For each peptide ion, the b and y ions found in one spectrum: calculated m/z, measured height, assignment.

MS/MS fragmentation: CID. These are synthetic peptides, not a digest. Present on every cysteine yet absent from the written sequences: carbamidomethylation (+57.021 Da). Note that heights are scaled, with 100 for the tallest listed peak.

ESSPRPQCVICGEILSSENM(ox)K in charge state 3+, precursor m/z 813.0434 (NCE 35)
[269.121, 2] <y4 2+>
[294.148, 4] <y2>
[312.637, 3] <y5 2+>
[327.664, 5] <b6 2+>
[356.153, 3] <y6 2+>
[401.167, 1] <b4>
[408.191, 16] <y3>
[412.695, 3] <y7 2+>
[469.237, 5] <y8 2+>
[471.709, 5] <b8 2+>
[521.243, 10] <b9 2+>
[537.234, 20] <y4>
[557.268, 9] <b5>
[562.269, 3] <y10 2+>
[577.785, 13] <b10 2+>
[624.266, 43] <y5>
[642.284, 17] <y11 2+>
[654.321, 7] <b6>
[657.800, 30] <b11 2+>
[686.311, 11] <b12 2+>
[698.826, 15] <y12 2+>
[711.298, 86] <y6>
[748.360, 18] <y13 2+>
[750.832, 67] <b13 2+>
[782.379, 18] <b7>
[824.382, 47] <y7>
[828.375, 5] <y14 2+>
[863.916, 100] <b15 2+>
[892.405, 3] <y15 2+>
[907.432, 52] <b16 2+>
[937.466, 22] <y8>
[940.931, 9] <y16 2+>
[942.410, 16] <b8>
[950.948, 11] <b17 2+>
[1015.470, 35] <b18 2+>
[1041.478, 10] <b9>
[1066.509, 8] <y9>
[1067.508, 13] <y18 2+>
[1072.491, 9] <b19 2+>
[1111.024, 4] <y19 2+>
[1123.530, 21] <y10>
[1146.009, 8] <b20 2+>
[1154.562, 19] <b10>
[1283.561, 15] <y11>
[1314.593, 4] <b11>
[1396.645, 2] <y12>

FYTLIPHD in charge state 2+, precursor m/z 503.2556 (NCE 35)
[311.139, 43] <b2>
[368.156, 39] <y3>
[412.187, 35] <b3>
[481.241, 39] <y4>
[525.271, 9] <b4>
[594.325, 22] <y5>
[638.355, 17] <b5>
[695.372, 100] <y6>

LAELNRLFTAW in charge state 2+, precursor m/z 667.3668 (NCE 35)
[205.097, 18] <y1>
[276.134, 18] <y2>
[314.171, 4] <b3>
[377.182, 21] <y3>
[427.255, 3] <b4>
[479.279, 2] <b8 2+>
[524.250, 20] <y4>
[529.803, 12] <b9 2+>
[541.298, 2] <b5>
[565.322, 26] <b10 2+>
[575.306, 7] <y9 2+>
[610.825, 2] <y10 2+>
[637.334, 8] <y5>
[697.399, 13] <b6>
[793.436, 6] <y6>
[810.483, 38] <b7>
[907.478, 14] <y7>
[957.552, 100] <b8>
[1020.562, 7] <y8>
[1058.599, 42] <b9>
[1129.636, 61] <b10>
[1149.605, 6] <y9>

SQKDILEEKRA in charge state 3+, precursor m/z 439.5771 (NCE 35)
[187.629, 1] <y3 2+>
[216.098, 7] <b2>
[246.156, 4] <y2>
[252.150, 6] <y4 2+>
[316.672, 3] <y5 2+>
[343.198, 1] <b6 2+>
[344.193, 1] <b3>
[373.214, 6] <y6 2+>
[374.251, 10] <y3>
[407.719, 4] <b7 2+>
[429.756, 19] <y7 2+>
[459.220, 12] <b4>
[487.269, 16] <y8 2+>
[503.294, 11] <y4>
[536.288, 35] <b9 2+>
[551.317, 100] <y9 2+>
[572.304, 11] <b5>
[614.338, 3] <b10 2+>
[615.346, 2] <y10 2+>
[632.336, 19] <y5>
[685.388, 3] <b6>
[745.420, 3] <y6>
[814.430, 3] <b7>
[858.504, 2] <y7>
[973.531, 1] <y8>

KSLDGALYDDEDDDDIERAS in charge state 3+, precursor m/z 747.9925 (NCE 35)
[286.656, 2] <b6 2+>
[329.218, 1] <b3>
[333.188, 16] <y3>
[424.729, 1] <b8 2+>
[444.245, 9] <b4>
[460.701, 3] <y8 2+>
[462.231, 42] <y4>
[482.243, 2] <b9 2+>
[518.215, 3] <y9 2+>
[539.756, 3] <b10 2+>
[572.304, 12] <b6>
[575.315, 16] <y5>
[582.736, 1] <y10 2+>
[604.278, 14] <b11 2+>
[640.250, 5] <y11 2+>
[661.791, 17] <b12 2+>
[685.388, 27] <b7>
[690.342, 100] <y6>
[697.763, 11] <y12 2+>
[719.304, 19] <b13 2+>
[776.818, 19] <b14 2+>
[779.295, 16] <y13 2+>
[805.369, 11] <y7>
[834.331, 41] <b15 2+>
[835.837, 14] <y14 2+>
[848.451, 17] <b8>
[890.873, 41] <b16 2+>
[899.866, 2] <y16 2+>
[920.396, 11] <y8>
[955.395, 35] <b17 2+>
[957.380, 3] <y17 2+>
[963.478, 9] <b9>
[1013.922, 2] <y18 2+>
[1033.445, 81] <b18 2+>
[1035.422, 16] <y9>
[1068.964, 42] <b19 2+>
[1078.505, 6] <b10>
[1164.465, 2] <y10>
[1207.548, 6] <b11>
[1279.492, 1] <y11>
[1322.575, 2] <b12>
[1394.519, 2] <y12>

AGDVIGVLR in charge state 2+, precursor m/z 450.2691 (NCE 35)
[175.119, 9] <y1>
[244.093, 14] <b3>
[288.203, 24] <y2>
[343.161, 46] <b4>
[386.240, 6] <y7 2+>
[387.271, 11] <y3>
[444.293, 100] <y4>
[456.245, 12] <b5>
[513.267, 6] <b6>
[557.377, 65] <y5>
[612.335, 15] <b7>
[656.445, 10] <y6>
[725.419, 6] <b8>
[771.472, 4] <y7>

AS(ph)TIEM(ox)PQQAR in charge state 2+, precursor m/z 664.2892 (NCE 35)
[239.043, 2] <b2>
[246.156, 7] <y2>
[300.167, 2] <y5 2+>
[374.215, 9] <y3>
[438.206, 1] <y7 2+>
[453.174, 5] <b4>
[494.748, 5] <y8 2+>
[502.273, 9] <y4>
[545.271, 26] <y9 2+>
[582.217, 16] <b5>
[599.326, 100] <y5>
[628.771, 12] <y10 2+>
[729.253, 15] <b6>
[746.361, 32] <y6>
[875.404, 34] <y7>
[954.364, 4] <b8>
[988.488, 2] <y8>
[1082.422, 4] <b9>
[1089.536, 2] <y9>
[1153.459, 6] <b10>

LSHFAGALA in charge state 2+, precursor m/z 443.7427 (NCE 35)
[201.123, 31] <b2>
[203.139, 11] <y2>
[331.198, 2] <y4>
[338.182, 2] <b3>
[342.677, 8] <b7 2+>
[343.685, 4] <y7 2+>
[387.201, 1] <y8 2+>
[399.219, 100] <b8 2+>
[402.235, 6] <y5>
[485.251, 2] <b4>
[549.303, 2] <y6>
[556.288, 4] <b5>
[613.309, 3] <b6>
[684.346, 64] <b7>
[686.362, 31] <y7>
[797.430, 16] <b8>

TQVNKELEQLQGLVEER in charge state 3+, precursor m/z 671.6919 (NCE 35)
[230.114, 7] <b2>
[304.162, 10] <y2>
[329.182, 4] <b3>
[407.227, 8] <b7 2+>
[415.722, 9] <y7 2+>
[433.204, 35] <y3>
[443.225, 3] <b4>
[471.748, 3] <b8 2+>
[472.264, 10] <y8 2+>
[532.273, 41] <y4>
[535.777, 24] <b9 2+>
[536.293, 27] <y9 2+>
[571.320, 6] <b5>
[592.320, 61] <b10 2+>
[600.815, 15] <y10 2+>
[645.357, 21] <y5>
[656.349, 95] <b11 2+>
[657.357, 14] <y11 2+>
[684.859, 15] <b12 2+>
[700.362, 3] <b6>
[702.378, 100] <y6>
[721.878, 1] <y12 2+>
[741.402, 51] <b13 2+>
[785.925, 2] <y13 2+>
[790.936, 47] <b14 2+>
[813.446, 16] <b7>
[830.437, 55] <y7>
[842.947, 16] <y14 2+>
[855.457, 23] <b15 2+>
[892.481, 54] <y15 2+>
[919.978, 12] <b16 2+>
[942.489, 13] <b8>
[943.521, 18] <y8>
[1070.548, 11] <b9>
[1071.579, 8] <y9>
[1183.632, 8] <b10>

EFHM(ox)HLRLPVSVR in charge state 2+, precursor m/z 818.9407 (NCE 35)
[274.187, 1] <y2>
[277.118, 54] <b2>
[335.716, 1] <y6 2+>
[361.219, 64] <y3>
[414.177, 2] <b3>
[460.288, 6] <y4>
[470.309, 4] <y8 2+>
[484.232, 3] <b7 2+>
[538.838, 6] <y9 2+>
[540.774, 13] <b8 2+>
[557.341, 35] <y5>
[561.213, 4] <b4>
[589.300, 11] <b9 2+>
[612.356, 15] <y10 2+>
[670.425, 10] <y6>
[680.885, 100] <y11 2+>
[682.351, 10] <b11 2+>
[698.271, 3] <b5>
[731.885, 32] <b12 2+>
[754.419, 19] <y12 2+>
[811.356, 7] <b6>
[826.526, 4] <y7>
[939.610, 4] <y8>
[967.457, 2] <b7>
[1076.669, 3] <y9>
[1080.541, 5] <b8>
[1177.594, 55] <b9>
[1223.704, 1] <y10>
[1276.662, 50] <b10>
[1360.763, 40] <y11>
[1363.694, 2] <b11>
[1462.762, 14] <b12>
[1507.831, 3] <y12>

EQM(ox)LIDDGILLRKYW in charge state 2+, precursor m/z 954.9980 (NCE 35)
[368.160, 3] <y2>
[496.255, 3] <y3>
[518.228, 2] <b4>
[582.332, 2] <y9 2+>
[631.312, 5] <b5>
[652.357, 14] <y4>
[746.339, 3] <b6>
[752.930, 2] <y12 2+>
[765.441, 10] <y5>
[771.421, 3] <b13 2+>
[826.447, 12] <y13 2+>
[852.953, 24] <b14 2+>
[861.366, 15] <b7>
[878.525, 15] <y6>
[890.477, 8] <y14 2+>
[918.387, 3] <b8>
[1031.471, 3] <b9>
[1048.630, 100] <y8>
[1144.555, 2] <b10>
[1163.657, 41] <y9>
[1257.640, 2] <b11>
[1278.684, 22] <y10>
[1391.768, 8] <y11>
[1413.741, 5] <b12>
[1504.852, 3] <y12>
[1541.836, 3] <b13>